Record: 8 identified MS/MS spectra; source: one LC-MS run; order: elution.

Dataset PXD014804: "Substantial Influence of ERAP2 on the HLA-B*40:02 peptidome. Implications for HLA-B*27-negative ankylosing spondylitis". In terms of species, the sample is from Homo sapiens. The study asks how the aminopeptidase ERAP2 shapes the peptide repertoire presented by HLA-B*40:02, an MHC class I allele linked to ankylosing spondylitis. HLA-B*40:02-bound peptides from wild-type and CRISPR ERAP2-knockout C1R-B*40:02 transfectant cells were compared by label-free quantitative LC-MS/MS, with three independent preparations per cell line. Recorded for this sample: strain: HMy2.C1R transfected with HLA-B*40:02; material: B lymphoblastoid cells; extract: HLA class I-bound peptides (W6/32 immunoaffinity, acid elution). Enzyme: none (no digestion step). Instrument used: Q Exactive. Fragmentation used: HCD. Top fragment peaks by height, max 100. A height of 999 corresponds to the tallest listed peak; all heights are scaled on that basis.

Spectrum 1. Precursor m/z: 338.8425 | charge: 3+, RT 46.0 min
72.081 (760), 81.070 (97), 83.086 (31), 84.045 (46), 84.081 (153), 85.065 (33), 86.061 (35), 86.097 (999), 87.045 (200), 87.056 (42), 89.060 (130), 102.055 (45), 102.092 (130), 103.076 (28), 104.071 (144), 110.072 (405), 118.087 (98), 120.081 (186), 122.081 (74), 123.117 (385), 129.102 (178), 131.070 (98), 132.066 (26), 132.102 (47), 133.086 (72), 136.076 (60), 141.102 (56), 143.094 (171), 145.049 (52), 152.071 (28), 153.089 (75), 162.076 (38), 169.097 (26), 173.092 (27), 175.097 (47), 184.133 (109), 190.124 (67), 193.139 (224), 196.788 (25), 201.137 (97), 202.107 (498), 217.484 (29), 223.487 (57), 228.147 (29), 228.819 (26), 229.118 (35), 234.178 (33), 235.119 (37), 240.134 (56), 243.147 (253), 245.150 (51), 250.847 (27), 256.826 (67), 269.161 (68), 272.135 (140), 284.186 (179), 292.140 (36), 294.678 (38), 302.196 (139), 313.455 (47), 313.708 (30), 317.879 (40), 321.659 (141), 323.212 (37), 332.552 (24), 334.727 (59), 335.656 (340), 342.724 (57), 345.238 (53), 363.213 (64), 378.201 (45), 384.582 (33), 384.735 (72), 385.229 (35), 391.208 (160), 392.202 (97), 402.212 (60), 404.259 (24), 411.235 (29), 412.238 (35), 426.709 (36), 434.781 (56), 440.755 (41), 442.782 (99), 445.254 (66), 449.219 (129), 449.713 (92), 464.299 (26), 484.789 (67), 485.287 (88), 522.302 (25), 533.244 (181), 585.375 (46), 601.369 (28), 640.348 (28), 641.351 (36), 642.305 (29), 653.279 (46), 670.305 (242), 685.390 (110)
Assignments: 72.081 [immonium V] | 86.097 [immonium L/I] | 87.056 [immonium N] | 110.072 [immonium H] | 118.087 [y_1] | 120.081 [immonium F] | 272.135 [b_2] | 335.656 [b_5^2+] | 391.208 [a_3] | 392.202 [b_6^2+] | 449.219 [b_7^2+] | 533.244 [b_4] | 642.305 [a_5] | 653.279 [b_5-17] | 670.305 [b_5]
Match: RDFNHINV [95%]

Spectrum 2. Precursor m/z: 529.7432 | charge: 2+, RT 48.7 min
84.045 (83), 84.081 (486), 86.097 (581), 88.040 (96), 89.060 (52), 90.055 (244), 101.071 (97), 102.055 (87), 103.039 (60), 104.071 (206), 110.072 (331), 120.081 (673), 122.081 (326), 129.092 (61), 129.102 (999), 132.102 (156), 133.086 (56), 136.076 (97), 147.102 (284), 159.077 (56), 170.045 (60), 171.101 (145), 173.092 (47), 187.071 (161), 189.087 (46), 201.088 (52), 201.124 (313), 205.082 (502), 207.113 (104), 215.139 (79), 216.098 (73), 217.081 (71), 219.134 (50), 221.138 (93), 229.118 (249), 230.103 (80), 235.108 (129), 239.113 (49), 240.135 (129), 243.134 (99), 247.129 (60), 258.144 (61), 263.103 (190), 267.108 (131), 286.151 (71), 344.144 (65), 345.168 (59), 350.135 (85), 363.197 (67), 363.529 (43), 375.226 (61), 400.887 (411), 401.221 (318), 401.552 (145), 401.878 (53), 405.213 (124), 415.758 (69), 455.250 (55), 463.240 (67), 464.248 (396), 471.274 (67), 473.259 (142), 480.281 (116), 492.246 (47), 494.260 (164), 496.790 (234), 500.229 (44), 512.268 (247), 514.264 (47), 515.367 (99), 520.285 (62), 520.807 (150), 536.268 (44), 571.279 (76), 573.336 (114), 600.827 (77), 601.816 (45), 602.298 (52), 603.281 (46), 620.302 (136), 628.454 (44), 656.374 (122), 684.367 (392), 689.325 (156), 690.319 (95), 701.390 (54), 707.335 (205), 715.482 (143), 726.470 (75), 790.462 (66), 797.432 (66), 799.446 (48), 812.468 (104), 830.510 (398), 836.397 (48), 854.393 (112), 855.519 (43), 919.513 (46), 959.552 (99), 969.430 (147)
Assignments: 84.045 [immonium E-18] | 84.081 [immonium K-17] | 88.040 [immonium D] | 90.055 [y_1] | 101.071 [immonium Q] | 102.055 [immonium E] | 120.081 [immonium F] | 187.071 [y_2-18] | 205.082 [y_2] | 240.135 [b_2-18] | 258.144 [b_2] | 345.168 [b_6-18^2+] | 350.135 [internal SFD] | 405.213 [b_3] | 464.248 [a_4] | 492.246 [b_4] | 602.298 [b_5-18] | 603.281 [b_5-17] | 620.302 [b_5] | 689.325 [b_6-18] | 707.335 [b_6] | 836.397 [b_7-18] | 969.430 [b_8]
Match: KEFSQSFDA [99%]

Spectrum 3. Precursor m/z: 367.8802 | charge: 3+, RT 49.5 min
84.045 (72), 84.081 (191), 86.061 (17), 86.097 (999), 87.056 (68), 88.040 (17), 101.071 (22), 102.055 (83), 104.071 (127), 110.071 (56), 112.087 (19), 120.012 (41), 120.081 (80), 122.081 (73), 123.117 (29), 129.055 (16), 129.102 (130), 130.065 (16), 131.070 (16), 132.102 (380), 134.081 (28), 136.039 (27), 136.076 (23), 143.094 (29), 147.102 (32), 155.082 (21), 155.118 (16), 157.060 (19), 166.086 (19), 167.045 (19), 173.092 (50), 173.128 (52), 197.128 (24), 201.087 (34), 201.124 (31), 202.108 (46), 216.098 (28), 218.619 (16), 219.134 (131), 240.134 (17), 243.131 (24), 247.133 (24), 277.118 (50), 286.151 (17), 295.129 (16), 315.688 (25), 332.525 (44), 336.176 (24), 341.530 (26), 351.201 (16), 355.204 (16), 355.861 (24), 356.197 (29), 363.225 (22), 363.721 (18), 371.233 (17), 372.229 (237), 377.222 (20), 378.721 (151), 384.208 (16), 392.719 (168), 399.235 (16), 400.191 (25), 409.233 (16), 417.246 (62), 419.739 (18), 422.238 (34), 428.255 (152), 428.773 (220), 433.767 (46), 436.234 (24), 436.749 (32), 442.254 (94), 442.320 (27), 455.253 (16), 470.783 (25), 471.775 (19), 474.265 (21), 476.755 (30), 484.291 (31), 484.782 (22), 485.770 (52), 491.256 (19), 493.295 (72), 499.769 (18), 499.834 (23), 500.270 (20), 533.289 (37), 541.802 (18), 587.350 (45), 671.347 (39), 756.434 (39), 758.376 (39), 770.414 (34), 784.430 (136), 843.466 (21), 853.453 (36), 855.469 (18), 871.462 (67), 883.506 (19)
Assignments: 84.045 [immonium E-18] | 84.081 [immonium K-17] | 86.097 [immonium L/I] | 102.055 [immonium E] | 112.087 [immonium R-17] | 132.102 [y_1] | 201.124 [y_2-18] | 219.134 [y_2] | 240.134 [b_2-18] | 336.176 [b_6^2+] | 384.208 [b_7-17^2+] | 392.719 [b_7^2+] | 442.254 [b_8^2+] | 485.770 [b_9^2+] | 671.347 [b_6] | 756.434 [a_7] | 784.430 [b_7] | 883.506 [b_8]
Match: KEREGALVSL [90%]

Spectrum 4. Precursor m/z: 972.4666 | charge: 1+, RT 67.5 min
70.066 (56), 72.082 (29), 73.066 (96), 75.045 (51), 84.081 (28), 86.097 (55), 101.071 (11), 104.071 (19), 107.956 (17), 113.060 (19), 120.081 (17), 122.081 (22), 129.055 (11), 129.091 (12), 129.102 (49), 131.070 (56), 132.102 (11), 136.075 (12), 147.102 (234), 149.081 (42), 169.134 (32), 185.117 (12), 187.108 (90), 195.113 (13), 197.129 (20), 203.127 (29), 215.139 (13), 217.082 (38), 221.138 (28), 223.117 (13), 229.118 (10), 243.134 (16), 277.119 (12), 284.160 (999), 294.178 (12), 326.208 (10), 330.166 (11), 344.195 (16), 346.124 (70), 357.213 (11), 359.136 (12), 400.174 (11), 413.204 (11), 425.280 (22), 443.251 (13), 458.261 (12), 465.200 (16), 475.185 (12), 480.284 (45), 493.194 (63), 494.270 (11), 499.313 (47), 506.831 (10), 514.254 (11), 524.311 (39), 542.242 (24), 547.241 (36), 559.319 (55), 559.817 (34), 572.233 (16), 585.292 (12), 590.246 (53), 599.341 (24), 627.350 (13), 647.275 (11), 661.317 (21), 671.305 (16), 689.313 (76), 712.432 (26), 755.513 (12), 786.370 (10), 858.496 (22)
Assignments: 70.066 [immonium P] | 72.082 [immonium V] | 120.081 [immonium F] | 169.134 [internal PV-28] | 187.108 [y_2] | 195.113 [internal PP] | 197.129 [internal PV] | 217.082 [b_2] | 277.119 [internal EF] | 284.160 [y_3] | 344.195 [internal FPV] | 346.124 [b_3] | 465.200 [a_4] | 475.185 [b_4-18] | 480.284 [y_5] | 493.194 [b_4] | 572.233 [b_5-18] | 590.246 [b_5] | 627.350 [y_6] | 661.317 [a_6] | 671.305 [b_6-18] | 689.313 [b_6] | 786.370 [b_7]
Match: SEEFPVPPA [99%]

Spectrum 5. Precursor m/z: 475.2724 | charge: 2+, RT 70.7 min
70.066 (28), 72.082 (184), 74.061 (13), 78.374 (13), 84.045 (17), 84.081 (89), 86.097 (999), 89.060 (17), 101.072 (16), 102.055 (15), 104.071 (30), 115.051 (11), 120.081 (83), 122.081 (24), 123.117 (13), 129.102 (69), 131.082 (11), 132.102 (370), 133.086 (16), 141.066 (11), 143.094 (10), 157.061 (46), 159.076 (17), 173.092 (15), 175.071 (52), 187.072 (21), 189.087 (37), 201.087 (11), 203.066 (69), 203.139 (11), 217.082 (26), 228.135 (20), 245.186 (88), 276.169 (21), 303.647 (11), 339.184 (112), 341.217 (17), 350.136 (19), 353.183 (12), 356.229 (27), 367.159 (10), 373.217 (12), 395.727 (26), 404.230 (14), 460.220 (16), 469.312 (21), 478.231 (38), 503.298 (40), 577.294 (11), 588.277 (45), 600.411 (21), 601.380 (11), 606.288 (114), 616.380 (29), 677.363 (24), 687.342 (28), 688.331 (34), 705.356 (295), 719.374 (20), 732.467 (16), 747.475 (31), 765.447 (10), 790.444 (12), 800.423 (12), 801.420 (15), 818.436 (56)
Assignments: 72.082 [immonium V] | 84.045 [immonium Q-17] | 84.081 [immonium K-17] | 86.097 [immonium L/I] | 101.072 [immonium Q] | 120.081 [immonium F] | 132.102 [y_1] | 175.071 [a_2] | 203.066 [b_2] | 228.135 [internal QV] | 245.186 [y_2] | 276.169 [internal FK] | 303.647 [b_5^2+] | 341.217 [internal QVL] | 350.136 [b_3] | 353.183 [b_6^2+] | 356.229 [internal KQV] | 404.230 [internal FKQ] | 460.220 [b_4-18] | 469.312 [internal KQVL] | 478.231 [b_4] | 503.298 [internal FKQV] | 588.277 [b_5-18] | 600.411 [y_5] | 606.288 [b_5] | 677.363 [a_6] | 687.342 [b_6-18] | 688.331 [b_6-17] | 705.356 [b_6] | 747.475 [y_6] | 790.444 [a_7] | 800.423 [b_7-18] | 801.420 [b_7-17] | 818.436 [b_7]
Match: SDFKQVLL [98%]

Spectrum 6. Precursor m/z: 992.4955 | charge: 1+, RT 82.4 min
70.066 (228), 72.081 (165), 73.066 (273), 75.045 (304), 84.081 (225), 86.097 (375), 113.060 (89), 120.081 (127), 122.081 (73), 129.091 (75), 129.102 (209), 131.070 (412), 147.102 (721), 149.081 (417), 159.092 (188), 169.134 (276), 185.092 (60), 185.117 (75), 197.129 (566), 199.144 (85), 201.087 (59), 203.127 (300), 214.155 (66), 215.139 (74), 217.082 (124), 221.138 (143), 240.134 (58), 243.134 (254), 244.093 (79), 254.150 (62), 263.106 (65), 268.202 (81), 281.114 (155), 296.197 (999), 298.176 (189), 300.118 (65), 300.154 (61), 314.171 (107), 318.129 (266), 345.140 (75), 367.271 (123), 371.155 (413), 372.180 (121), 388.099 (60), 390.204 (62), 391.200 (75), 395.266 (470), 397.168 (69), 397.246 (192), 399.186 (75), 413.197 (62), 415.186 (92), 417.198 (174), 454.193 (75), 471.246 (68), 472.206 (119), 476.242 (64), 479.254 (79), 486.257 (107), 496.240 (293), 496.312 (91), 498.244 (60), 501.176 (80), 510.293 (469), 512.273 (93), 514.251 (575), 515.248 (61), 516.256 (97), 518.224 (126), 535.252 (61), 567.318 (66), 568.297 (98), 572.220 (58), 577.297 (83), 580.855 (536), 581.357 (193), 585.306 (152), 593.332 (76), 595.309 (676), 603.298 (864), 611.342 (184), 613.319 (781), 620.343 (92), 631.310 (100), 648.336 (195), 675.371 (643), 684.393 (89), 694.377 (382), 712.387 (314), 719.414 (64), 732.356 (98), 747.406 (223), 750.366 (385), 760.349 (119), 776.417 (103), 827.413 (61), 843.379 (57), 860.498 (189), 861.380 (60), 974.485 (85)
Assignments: 70.066 [immonium P] | 72.081 [immonium V] | 120.081 [immonium F] | 217.082 [b_2] | 281.114 [y_2] | 296.197 [internal PVV] | 298.176 [internal TPV] | 314.171 [internal VVD] | 318.129 [b_3] | 395.266 [internal PVVV] | 397.168 [b_4-18] | 397.246 [internal TPVV] | 415.186 [b_4] | 479.254 [y_4] | 486.257 [a_5] | 496.240 [b_5-18] | 510.293 [internal PVVVD] | 514.251 [b_5] | 595.309 [b_6-18] | 613.319 [b_6] | 675.371 [y_6] | 684.393 [a_7] | 694.377 [b_7-18] | 712.387 [b_7] | 776.417 [y_7] | 827.413 [b_8] | 974.485 [p-18]
Match: SETPVVVDF [99%]

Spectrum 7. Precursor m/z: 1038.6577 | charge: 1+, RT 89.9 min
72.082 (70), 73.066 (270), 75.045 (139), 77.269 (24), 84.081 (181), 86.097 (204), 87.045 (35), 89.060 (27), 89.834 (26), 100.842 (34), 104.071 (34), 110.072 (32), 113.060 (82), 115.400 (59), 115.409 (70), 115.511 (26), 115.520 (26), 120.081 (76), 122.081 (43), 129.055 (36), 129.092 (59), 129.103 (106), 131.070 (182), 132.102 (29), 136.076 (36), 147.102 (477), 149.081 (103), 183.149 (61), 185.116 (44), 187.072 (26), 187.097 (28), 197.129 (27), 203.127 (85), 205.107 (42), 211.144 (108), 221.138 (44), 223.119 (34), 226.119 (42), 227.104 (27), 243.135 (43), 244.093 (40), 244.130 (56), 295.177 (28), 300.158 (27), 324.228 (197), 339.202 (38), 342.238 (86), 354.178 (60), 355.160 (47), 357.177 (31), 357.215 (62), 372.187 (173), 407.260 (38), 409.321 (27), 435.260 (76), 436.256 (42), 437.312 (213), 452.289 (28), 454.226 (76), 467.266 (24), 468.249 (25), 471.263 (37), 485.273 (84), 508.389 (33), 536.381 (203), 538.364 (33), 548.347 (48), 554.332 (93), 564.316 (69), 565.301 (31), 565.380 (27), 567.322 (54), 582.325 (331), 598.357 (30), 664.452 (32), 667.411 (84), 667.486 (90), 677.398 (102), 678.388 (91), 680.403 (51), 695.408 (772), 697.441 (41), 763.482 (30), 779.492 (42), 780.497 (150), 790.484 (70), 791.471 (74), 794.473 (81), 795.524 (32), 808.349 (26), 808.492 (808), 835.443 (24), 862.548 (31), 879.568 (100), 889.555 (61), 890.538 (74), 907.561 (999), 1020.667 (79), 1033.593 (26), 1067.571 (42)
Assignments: 72.082 [immonium V] | 84.081 [immonium K-17] | 86.097 [immonium L/I] | 132.102 [y_1] | 183.149 [internal PI-28] | 211.144 [internal PI] | 226.119 [internal QP] | 244.093 [internal DQ] | 244.130 [b_2] | 324.228 [internal PII] | 339.202 [internal QPI] | 372.187 [b_3] | 437.312 [internal PIIL] | 452.289 [internal QPII] | 454.226 [internal DQPI] | 536.381 [internal PIILV] | 554.332 [a_5] | 564.316 [b_5-18] | 565.301 [b_5-17] | 582.325 [b_5] | 667.411 [a_6] | 677.398 [b_6-18] | 678.388 [b_6-17] | 695.408 [b_6] | 780.497 [a_7] | 790.484 [b_7-18] | 791.471 [b_7-17] | 808.492 [b_7] | 879.568 [a_8] | 889.555 [b_8-18] | 890.538 [b_8-17] | 907.561 [b_8]
Match: KDQPIILVL [98%]

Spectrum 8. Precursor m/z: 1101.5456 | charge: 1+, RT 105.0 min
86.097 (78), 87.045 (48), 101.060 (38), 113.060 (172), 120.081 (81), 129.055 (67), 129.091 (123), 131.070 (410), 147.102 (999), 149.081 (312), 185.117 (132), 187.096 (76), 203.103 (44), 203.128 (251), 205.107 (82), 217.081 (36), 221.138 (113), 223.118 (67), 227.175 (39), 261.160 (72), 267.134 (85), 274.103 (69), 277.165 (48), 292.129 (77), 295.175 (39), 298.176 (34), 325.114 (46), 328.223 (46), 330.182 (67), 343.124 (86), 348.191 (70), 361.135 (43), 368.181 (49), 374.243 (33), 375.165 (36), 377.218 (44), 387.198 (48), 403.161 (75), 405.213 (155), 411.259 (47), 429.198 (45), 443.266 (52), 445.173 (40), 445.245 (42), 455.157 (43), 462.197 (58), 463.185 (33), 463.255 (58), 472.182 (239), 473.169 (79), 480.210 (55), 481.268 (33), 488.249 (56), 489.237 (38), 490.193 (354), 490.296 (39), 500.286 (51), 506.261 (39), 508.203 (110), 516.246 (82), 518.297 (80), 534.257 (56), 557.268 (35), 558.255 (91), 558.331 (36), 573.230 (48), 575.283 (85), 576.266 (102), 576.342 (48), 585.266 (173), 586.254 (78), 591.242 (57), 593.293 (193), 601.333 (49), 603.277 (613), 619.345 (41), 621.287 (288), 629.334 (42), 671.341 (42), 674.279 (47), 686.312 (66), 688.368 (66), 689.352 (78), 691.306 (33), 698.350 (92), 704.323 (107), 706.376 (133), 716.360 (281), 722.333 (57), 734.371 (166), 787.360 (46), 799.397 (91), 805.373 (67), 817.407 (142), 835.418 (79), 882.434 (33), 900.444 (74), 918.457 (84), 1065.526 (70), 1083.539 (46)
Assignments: 86.097 [immonium L/I] | 120.081 [immonium F] | 217.081 [b_2] | 267.134 [y_2] | 274.103 [b_3] | 292.129 [internal GSF] | 328.223 [internal LLT] | 330.182 [internal SFL-18] | 348.191 [internal SFL] | 361.135 [b_4] | 368.181 [y_3] | 374.243 [internal FLL] | 405.213 [internal GSFL] | 463.255 [y_4-18] | 480.210 [a_5] | 481.268 [y_4] | 490.193 [b_5-18] | 508.203 [b_5] | 576.342 [y_5-18] | 593.293 [a_6] | 603.277 [b_6-18] | 621.287 [b_6] | 706.376 [a_7] | 716.360 [b_7-18] | 734.371 [b_7] | 817.407 [b_8-18] | 835.418 [b_8] | 918.457 [b_9-18] | 1083.539 [p-18]
Match: SEGSFLLTTF [99%]